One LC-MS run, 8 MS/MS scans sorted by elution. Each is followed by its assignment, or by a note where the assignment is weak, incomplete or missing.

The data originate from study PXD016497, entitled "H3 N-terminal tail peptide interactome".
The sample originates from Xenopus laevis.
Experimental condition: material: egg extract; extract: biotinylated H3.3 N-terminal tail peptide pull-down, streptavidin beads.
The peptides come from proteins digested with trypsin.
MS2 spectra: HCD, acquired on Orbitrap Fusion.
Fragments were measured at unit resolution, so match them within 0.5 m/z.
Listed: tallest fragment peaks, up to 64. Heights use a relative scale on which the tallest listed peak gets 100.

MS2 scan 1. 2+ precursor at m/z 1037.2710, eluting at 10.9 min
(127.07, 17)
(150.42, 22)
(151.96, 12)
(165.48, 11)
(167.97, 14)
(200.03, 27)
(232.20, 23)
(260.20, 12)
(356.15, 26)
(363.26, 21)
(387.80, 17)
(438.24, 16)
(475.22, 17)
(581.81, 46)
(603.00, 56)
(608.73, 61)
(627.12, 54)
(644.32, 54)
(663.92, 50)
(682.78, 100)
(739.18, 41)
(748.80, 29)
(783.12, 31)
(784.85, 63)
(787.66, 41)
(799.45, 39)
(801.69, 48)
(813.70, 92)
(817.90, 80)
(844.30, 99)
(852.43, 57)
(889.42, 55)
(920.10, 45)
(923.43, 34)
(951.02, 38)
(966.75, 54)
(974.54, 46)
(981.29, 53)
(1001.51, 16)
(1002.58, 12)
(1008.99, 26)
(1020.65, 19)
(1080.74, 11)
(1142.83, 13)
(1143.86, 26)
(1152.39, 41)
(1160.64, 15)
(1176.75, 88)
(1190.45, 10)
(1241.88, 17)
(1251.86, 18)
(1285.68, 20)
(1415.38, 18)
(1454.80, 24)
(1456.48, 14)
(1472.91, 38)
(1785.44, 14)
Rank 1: no confident match

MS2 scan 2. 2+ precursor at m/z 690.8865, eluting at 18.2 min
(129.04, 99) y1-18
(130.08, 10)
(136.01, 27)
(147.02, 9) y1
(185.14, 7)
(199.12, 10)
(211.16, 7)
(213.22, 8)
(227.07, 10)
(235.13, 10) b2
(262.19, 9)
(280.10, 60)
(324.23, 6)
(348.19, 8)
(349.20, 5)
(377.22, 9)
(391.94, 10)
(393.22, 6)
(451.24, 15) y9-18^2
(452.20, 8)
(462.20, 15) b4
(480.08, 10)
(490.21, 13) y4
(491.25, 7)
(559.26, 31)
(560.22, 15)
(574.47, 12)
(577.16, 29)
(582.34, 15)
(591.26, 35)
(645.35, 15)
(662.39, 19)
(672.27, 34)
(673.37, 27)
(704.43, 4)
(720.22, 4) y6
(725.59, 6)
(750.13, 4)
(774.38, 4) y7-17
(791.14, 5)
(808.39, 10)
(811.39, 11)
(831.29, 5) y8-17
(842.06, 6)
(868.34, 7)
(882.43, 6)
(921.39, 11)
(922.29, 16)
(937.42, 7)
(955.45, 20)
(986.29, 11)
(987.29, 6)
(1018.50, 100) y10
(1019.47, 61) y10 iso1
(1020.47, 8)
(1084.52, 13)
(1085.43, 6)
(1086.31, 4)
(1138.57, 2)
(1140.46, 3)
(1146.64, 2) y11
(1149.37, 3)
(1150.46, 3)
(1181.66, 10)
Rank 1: HPKVAGAVMETLK (confidence 65%)

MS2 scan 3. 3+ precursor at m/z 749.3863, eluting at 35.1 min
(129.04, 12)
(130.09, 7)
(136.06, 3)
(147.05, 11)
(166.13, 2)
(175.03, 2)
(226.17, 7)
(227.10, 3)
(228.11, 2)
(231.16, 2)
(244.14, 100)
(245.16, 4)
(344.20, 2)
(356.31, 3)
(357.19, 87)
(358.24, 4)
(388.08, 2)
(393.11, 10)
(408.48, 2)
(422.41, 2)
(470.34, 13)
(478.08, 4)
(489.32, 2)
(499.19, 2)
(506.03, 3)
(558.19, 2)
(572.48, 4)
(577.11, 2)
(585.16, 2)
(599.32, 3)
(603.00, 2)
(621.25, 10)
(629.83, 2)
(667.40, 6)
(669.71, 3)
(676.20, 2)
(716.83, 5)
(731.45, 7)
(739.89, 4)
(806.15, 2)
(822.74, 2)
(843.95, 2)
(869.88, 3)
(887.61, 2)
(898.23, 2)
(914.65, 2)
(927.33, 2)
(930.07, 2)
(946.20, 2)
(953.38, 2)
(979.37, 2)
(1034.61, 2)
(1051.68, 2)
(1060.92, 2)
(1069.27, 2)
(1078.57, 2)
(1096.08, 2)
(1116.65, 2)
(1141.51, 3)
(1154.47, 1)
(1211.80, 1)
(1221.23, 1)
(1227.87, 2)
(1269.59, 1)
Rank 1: no reliable match

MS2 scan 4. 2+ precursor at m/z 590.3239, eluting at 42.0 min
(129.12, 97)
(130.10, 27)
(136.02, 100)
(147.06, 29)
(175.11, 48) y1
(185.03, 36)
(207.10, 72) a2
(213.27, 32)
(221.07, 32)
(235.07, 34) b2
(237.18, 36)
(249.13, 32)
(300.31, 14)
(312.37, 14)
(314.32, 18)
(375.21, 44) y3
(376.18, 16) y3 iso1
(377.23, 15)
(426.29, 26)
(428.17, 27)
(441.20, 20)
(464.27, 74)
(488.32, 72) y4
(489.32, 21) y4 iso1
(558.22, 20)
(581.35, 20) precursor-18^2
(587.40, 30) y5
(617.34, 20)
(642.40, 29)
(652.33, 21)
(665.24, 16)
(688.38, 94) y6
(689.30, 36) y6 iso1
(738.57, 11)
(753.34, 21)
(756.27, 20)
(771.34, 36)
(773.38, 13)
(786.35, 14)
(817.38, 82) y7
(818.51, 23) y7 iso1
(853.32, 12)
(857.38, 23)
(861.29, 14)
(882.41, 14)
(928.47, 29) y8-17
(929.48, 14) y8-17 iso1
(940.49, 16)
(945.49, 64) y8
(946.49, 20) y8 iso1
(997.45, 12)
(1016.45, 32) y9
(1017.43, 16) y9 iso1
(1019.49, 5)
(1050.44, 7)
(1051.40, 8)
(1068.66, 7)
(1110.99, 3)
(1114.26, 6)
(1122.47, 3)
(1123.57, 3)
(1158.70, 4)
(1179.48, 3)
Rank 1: YAQETVLSLR (confidence 99%)

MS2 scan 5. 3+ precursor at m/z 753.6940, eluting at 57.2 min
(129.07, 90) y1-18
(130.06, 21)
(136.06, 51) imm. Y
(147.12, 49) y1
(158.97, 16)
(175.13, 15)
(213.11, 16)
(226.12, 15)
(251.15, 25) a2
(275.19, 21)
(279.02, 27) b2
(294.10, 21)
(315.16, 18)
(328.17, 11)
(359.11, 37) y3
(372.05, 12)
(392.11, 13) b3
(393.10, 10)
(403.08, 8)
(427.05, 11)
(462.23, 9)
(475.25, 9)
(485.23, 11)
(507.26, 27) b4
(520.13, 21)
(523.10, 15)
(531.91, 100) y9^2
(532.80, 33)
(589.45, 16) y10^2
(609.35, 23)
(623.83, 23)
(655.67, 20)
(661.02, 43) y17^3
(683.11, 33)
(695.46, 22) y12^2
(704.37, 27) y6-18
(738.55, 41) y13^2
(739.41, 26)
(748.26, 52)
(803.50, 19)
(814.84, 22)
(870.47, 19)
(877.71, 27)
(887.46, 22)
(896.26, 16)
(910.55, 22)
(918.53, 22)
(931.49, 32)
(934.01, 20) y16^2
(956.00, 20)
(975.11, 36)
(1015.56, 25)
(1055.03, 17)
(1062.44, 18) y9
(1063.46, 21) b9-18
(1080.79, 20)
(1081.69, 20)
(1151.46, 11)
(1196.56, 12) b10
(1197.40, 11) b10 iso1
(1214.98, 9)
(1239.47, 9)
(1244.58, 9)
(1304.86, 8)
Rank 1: YDLDFKSPDDPSRYISPDK with an M+1 precursor (confidence 80%); YDLDFKSPDDPNRYISGEK (confidence 10%)
The evidence is split between these peptides.

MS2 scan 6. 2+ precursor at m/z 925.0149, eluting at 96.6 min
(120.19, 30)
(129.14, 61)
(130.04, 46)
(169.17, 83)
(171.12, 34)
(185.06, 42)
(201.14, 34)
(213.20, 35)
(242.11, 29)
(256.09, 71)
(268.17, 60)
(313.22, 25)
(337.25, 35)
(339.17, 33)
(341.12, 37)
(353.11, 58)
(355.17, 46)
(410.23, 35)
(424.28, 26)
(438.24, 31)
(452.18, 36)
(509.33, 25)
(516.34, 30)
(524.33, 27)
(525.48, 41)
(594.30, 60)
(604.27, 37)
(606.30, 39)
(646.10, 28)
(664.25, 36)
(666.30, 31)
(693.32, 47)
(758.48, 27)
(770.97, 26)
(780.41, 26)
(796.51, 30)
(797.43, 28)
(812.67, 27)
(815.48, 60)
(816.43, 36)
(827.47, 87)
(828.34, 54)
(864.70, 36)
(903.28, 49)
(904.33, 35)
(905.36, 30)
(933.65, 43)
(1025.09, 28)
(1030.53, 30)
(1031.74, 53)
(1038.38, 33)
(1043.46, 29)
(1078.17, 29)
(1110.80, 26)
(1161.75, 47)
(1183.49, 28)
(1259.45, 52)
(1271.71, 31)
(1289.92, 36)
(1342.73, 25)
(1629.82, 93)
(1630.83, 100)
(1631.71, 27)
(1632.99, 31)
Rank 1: no confident match

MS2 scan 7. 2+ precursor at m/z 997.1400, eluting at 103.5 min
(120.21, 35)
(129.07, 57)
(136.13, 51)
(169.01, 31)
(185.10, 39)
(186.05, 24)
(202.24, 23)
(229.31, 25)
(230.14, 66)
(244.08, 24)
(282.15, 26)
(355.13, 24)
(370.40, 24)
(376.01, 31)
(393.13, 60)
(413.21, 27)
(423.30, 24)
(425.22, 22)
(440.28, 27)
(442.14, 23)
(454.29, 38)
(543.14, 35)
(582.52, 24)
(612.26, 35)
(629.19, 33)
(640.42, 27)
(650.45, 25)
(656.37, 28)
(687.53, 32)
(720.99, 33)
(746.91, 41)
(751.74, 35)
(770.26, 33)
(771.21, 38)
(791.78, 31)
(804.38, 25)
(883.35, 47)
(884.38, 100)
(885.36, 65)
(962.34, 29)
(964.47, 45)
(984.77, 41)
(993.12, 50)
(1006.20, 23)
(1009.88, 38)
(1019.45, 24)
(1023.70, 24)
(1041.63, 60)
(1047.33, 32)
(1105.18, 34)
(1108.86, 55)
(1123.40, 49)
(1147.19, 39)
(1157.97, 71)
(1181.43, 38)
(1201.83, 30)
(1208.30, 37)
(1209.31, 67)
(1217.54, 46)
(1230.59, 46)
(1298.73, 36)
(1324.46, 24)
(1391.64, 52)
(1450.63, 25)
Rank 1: unidentified

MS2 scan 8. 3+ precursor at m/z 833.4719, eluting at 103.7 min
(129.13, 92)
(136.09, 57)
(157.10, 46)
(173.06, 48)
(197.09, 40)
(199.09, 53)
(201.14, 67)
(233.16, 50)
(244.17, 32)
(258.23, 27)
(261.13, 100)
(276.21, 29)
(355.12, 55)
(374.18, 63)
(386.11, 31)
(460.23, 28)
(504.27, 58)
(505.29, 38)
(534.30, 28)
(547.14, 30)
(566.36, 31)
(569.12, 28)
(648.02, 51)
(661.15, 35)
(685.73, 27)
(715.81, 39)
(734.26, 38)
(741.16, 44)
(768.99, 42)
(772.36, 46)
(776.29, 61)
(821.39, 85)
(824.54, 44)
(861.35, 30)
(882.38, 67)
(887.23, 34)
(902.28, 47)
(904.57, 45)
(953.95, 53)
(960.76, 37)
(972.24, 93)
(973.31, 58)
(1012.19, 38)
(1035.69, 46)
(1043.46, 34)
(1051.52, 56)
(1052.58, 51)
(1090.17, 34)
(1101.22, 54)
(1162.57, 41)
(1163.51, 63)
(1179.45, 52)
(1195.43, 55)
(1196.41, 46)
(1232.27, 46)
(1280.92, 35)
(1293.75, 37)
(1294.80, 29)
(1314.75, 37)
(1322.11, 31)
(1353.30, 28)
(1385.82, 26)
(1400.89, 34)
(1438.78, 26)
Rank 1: not identified